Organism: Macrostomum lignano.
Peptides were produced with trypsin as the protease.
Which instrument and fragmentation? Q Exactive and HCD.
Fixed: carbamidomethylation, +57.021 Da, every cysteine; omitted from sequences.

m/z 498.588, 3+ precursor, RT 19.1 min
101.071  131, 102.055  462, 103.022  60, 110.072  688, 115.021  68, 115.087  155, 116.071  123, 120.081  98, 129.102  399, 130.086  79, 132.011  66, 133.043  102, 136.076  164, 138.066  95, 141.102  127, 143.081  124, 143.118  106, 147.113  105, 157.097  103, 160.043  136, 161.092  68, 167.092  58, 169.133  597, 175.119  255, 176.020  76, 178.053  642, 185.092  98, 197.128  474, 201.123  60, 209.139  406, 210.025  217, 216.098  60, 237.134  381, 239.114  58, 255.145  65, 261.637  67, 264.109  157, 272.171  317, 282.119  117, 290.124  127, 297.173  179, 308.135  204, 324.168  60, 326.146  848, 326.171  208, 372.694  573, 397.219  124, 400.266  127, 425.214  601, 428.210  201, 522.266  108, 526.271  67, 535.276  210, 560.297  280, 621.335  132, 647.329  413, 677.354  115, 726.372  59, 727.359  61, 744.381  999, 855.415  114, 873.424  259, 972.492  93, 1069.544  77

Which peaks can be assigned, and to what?
175.119 is y1 | 272.171 is y2 | 400.266 is y3 | 560.297 is y4 | 647.329 is y5 | 324.168 is y5^2 | 744.381 is y6 | 372.694 is y6^2 | 873.424 is y7 | 972.492 is y8 | 1069.544 is y9 | 535.276 is y9^2 | 326.146 is b3 | 425.214 is b4 | 522.266 is b5 | 261.637 is b5^2 | 621.335 is b6 | 255.145 is y2-17 | 726.372 is y6-18 | 727.359 is y6-17 | 855.415 is y7-18 | 428.210 is y7-18^2 | 526.271 is y9-18^2 | 308.135 is b3-18 | 161.092 is a2 | 397.219 is a4 | 157.097 is int(PS-28) | 169.133 is int(VP-28) | 185.092 is int(PS) | 197.128 is int(VP) | 209.139 is int(HV-28) | 237.134 is int(HV) | 239.114 is int(TH) | 326.171 is int(PVE) | 102.055 is imm E | 110.072 is imm H | 133.043 is imm C(cam)

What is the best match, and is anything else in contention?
{"STHVPVEPSCKPR": "99%"}

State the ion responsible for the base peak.
Assignment for m/z 744.381: y6, i.e. the last 6 residues (PSCKPR), charge 1+.